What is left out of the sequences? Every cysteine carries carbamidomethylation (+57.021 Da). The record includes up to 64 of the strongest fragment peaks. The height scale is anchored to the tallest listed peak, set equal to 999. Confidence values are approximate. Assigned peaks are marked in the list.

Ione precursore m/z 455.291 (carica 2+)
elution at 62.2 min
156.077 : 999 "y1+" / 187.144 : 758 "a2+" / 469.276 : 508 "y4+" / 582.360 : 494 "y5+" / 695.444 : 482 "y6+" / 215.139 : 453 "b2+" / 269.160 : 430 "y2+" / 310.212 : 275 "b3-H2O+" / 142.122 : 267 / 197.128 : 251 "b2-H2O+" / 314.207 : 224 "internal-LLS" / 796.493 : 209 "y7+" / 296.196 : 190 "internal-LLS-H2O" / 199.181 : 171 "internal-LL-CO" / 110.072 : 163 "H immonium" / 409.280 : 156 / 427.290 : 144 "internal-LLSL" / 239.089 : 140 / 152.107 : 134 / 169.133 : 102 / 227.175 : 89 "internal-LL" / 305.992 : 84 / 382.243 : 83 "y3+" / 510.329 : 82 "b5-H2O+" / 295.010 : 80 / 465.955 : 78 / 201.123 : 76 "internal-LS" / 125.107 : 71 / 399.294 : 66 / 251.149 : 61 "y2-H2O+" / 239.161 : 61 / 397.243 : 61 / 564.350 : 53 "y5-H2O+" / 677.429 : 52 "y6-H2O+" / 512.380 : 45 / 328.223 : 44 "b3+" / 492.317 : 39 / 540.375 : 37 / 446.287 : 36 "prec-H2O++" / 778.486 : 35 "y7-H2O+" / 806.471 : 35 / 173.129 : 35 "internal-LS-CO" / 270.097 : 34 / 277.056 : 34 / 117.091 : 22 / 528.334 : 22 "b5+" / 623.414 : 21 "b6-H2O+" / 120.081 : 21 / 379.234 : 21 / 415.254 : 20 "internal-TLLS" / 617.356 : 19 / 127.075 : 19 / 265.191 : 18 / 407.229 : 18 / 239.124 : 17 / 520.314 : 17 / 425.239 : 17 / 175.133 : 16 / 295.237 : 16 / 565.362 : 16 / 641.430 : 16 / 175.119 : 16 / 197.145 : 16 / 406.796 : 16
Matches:
  LTLLSLLH	very strong
Mods: none
Intensity explained: 78%
Observed mass: 908.567 Da
Stretches of unproven order: none

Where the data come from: Source organism: Homo sapiens. The method of fragmentation was HCD.